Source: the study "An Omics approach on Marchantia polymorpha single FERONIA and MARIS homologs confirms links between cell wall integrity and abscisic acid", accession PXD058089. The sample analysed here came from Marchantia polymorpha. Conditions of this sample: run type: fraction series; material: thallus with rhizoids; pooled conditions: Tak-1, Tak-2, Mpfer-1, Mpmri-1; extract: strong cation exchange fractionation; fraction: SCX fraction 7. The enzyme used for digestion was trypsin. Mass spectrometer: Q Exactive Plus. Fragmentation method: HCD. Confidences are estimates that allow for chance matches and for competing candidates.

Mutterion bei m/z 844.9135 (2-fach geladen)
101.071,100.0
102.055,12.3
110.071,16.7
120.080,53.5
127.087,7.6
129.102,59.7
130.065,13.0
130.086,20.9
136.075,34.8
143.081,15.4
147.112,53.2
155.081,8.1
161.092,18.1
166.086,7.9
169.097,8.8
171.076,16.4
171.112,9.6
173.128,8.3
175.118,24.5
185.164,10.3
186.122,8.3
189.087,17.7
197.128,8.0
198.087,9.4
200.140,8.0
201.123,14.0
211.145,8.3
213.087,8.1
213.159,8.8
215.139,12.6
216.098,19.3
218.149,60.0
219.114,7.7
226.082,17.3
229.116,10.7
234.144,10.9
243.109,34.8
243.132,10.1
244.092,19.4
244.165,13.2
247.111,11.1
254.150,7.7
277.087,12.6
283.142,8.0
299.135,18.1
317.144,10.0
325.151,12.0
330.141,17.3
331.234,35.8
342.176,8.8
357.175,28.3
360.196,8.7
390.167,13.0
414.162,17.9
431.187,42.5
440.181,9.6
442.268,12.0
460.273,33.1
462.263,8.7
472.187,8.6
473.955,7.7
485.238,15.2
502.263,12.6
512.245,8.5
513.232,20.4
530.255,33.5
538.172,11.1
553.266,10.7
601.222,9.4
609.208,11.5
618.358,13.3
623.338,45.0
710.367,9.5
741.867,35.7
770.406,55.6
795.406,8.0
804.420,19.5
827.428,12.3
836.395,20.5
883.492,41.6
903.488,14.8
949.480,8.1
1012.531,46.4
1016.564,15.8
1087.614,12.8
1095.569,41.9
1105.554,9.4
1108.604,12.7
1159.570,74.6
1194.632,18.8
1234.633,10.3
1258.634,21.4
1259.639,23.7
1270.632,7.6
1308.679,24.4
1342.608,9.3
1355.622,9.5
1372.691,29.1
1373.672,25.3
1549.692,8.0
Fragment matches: 147.112 y1 +K | 218.149 y2 +A | 331.234 y3 +I | 460.273 y4 +E | 623.338 y5 +Y | 770.406 y6 +F | 883.492 y7 +L | 1012.531 y8 +E | 1159.570 y9 +M(ox) | 1258.634 y10 +V | 189.087 b2 +TS | 317.144 b3 +Q | 431.187 b4 +N | 530.255 b5 +V | 129.102 y1-18 | 130.086 y1-17 | 200.140 y2-18 | 201.123 y2-17 | 442.268 y4-18 | 1095.569 y9-64 | 1194.632 y10-64 | 1308.679 y11-64 | 741.867 y12-18(2+) | 171.076 b2-18 | 299.135 b3-18 | 414.162 b4-17 | 512.245 b5-18 | 513.232 b5-17 | 161.092 a2 | 502.263 a5 | 836.395 precursor-17(2+) | 198.087 int. SQ-18 | 215.139 int. EL-28 | 216.098 int. SQ | 219.114 int. VM(ox)-28 | 243.109 int. QN | 243.132 int. EL | 247.111 int. VM(ox) | 330.141 int. SQN | 342.176 int. QNV | 390.167 int. M(ox)EL | 440.181 int. FYE | 553.266 int. ELFY | 101.071 imm Q | 102.055 imm E | 120.080 imm F | 136.075 imm Y | 1259.639 y10+i
Proposed peptide: TSQNVM(ox)ELFYEIAK - 0.99
Mods: oxidation on M6
Elemental formula: C75H117N17O25S
Theoretical neutral mass: 1687.8127 Da
Intensity explained: 68%
Cleavages seen: 12 of 13
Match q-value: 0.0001
Protein match: Uncharacterized protein (AXG93_2318s1020, A0A176VR73)
Observed mass: 1687.812 Da
Residues whose order the peaks leave open: T1-S2